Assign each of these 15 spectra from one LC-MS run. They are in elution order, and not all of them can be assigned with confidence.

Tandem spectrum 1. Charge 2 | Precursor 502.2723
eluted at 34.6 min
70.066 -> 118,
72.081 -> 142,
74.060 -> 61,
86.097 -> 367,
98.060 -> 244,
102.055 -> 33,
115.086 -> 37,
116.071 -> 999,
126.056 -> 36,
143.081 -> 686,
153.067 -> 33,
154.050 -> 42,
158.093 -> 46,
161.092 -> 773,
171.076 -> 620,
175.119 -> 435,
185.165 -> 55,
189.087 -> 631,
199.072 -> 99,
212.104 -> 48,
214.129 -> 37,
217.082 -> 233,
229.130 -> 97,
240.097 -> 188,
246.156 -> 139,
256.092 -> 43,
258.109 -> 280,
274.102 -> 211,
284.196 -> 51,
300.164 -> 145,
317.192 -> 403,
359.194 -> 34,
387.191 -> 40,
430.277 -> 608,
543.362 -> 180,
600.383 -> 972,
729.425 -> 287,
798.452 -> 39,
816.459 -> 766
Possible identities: none found
Measured neutral mass: 1002.530 Da
A peptide near this m/z would explain some peaks: STSEGLIAAR (2+, m/z 502.77): 175.119 [y1], 189.087 [b2], 246.156 [y2], 317.192 [y3], 430.277 [y4], 543.362 [y5], 600.383 [y6], 729.425 [y7], 816.459 [y8]

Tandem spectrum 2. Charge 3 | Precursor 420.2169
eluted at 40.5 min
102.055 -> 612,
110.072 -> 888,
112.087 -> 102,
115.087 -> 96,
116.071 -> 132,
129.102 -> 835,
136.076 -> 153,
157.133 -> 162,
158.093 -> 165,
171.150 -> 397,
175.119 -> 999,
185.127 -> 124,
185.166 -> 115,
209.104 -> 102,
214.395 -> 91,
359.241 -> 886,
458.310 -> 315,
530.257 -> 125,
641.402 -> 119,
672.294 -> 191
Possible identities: no reliable match
Measured neutral mass: 1257.629 Da

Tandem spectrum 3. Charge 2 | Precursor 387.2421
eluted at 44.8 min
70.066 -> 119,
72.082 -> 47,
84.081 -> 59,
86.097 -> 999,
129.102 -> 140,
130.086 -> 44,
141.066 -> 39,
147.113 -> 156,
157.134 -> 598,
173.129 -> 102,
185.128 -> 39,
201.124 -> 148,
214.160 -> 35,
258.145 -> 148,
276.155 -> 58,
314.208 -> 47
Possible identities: unidentified
Measured neutral mass: 772.470 Da

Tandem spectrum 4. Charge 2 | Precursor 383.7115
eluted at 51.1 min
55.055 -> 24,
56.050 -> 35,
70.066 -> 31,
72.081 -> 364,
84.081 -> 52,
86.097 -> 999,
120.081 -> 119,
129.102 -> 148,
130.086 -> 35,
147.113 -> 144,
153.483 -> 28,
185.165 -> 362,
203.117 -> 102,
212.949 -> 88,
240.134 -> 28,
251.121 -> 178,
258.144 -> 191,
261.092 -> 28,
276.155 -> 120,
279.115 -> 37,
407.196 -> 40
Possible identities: no peptide assigned
Measured neutral mass: 765.408 Da

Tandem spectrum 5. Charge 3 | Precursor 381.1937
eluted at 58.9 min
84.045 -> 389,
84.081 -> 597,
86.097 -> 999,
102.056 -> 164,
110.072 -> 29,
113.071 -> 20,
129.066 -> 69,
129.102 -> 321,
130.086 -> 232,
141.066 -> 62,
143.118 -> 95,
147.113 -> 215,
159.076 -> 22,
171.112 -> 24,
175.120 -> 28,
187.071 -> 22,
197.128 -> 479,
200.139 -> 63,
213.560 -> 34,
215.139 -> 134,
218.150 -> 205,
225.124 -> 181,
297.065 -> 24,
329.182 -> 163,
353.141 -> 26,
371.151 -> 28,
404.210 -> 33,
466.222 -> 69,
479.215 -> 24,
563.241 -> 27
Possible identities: none found
Measured neutral mass: 1140.559 Da

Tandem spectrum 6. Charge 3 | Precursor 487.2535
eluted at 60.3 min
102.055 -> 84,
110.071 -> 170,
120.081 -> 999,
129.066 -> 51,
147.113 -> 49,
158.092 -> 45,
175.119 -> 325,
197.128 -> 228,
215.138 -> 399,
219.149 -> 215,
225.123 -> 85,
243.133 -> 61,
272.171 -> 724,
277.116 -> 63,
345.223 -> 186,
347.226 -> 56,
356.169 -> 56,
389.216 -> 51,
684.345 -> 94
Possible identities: unidentified
Measured neutral mass: 1458.739 Da

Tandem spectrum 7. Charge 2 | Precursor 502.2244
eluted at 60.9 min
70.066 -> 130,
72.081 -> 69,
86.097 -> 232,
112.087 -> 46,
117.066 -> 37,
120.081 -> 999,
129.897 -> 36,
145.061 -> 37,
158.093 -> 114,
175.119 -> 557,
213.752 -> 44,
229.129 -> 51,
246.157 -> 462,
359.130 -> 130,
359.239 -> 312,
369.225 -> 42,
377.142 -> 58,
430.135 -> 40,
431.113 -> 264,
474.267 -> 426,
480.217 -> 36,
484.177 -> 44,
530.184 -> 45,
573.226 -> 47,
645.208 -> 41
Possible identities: no confident match
Measured neutral mass: 1002.434 Da

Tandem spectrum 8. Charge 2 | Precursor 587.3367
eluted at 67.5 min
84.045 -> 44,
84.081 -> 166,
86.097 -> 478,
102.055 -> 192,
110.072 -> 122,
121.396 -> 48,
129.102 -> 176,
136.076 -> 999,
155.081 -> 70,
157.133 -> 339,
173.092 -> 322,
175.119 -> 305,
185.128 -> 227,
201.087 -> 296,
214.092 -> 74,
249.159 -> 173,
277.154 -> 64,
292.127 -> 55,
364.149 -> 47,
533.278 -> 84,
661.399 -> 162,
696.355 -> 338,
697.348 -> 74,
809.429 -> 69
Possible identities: unassigned
Measured neutral mass: 1172.659 Da

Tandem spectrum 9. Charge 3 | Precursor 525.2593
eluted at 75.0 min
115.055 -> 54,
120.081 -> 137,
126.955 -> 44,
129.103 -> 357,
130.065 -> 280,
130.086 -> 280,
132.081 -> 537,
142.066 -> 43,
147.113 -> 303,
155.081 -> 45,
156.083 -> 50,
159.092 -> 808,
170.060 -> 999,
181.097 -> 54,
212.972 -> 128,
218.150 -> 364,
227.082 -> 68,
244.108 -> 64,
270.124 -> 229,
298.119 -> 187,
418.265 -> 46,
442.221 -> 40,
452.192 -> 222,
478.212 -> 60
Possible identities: unassigned
Measured neutral mass: 1572.756 Da

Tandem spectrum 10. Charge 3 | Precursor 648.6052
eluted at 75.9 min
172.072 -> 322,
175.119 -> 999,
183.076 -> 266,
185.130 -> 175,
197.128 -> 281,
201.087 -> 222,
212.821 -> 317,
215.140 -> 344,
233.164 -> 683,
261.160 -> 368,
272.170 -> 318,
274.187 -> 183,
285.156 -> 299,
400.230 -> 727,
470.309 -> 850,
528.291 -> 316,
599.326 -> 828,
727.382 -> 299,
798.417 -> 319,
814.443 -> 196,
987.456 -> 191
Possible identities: not identified
Measured neutral mass: 1942.794 Da
A peptide near this m/z would explain some peaks: FLAELEASESAAQAQGPRA (3+, m/z 649.33): 261.160 [b2], 400.230 [y4], 528.291 [y5], 599.326 [y6], 727.382 [y7], 798.417 [y8]

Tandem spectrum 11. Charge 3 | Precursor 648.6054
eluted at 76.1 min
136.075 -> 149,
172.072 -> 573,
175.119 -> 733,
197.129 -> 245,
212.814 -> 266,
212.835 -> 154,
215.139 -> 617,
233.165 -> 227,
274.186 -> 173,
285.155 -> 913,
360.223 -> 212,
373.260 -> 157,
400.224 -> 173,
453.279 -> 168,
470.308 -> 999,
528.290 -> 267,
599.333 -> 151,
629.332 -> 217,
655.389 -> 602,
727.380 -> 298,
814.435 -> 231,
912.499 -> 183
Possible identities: none found
Measured neutral mass: 1942.794 Da

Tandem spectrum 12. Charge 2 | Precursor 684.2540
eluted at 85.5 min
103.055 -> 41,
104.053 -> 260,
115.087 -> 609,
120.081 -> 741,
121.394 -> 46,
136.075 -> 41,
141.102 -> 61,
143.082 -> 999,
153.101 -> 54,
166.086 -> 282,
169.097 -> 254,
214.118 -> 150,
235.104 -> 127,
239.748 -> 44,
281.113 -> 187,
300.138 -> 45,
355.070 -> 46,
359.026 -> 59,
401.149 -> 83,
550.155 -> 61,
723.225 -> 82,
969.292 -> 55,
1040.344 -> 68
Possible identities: none found
Measured neutral mass: 1366.493 Da

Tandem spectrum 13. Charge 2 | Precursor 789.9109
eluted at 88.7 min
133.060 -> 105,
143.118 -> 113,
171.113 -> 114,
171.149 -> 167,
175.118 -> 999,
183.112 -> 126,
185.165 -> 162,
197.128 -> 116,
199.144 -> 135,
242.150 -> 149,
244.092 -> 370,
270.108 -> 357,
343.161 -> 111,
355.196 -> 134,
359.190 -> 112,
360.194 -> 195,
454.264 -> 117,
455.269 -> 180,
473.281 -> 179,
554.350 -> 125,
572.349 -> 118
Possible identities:
* IQTYDETAALLGAGR | 60%
Measured neutral mass: 1577.807 Da
Assignments: 175.118 [y1 +R], 360.194 [y4 +GAG], 473.281 [y5 +L], 242.150 [b2 +IQ]

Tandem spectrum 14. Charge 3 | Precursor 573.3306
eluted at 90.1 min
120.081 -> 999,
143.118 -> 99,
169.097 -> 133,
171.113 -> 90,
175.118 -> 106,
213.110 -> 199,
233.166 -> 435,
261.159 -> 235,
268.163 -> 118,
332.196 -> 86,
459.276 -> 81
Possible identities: unassigned
Measured neutral mass: 1716.970 Da

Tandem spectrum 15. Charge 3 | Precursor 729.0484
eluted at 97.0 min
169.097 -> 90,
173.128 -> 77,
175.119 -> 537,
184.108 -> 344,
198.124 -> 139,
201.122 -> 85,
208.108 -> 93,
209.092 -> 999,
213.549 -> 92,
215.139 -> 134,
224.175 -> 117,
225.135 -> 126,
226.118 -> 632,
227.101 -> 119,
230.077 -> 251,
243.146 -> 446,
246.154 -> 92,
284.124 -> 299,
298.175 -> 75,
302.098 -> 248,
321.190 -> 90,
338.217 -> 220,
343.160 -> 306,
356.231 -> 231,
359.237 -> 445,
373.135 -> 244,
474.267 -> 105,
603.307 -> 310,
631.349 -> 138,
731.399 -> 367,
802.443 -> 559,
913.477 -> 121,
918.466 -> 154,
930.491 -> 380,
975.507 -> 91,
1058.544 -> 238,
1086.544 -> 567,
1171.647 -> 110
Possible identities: no peptide assigned
Measured neutral mass: 2184.123 Da
A peptide near this m/z would explain some peaks: NKLNDLEDALQQAKEDLAR (3+, m/z 728.71): 175.119 [y1], 243.146 [b2], 246.154 [y2], 356.231 [b3], 359.237 [y3], 474.267 [y4], 603.307 [y5], 802.443 [y7], 1171.647 [y10]

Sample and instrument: The analysed material came from Microbacterium sp. LEw-1055. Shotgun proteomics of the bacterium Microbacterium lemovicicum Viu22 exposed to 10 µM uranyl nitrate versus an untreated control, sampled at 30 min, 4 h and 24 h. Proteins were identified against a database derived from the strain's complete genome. The sample: strain: Viu22. The proteins had been digested by trypsin. Analysis was carried out on Q Exactive HF.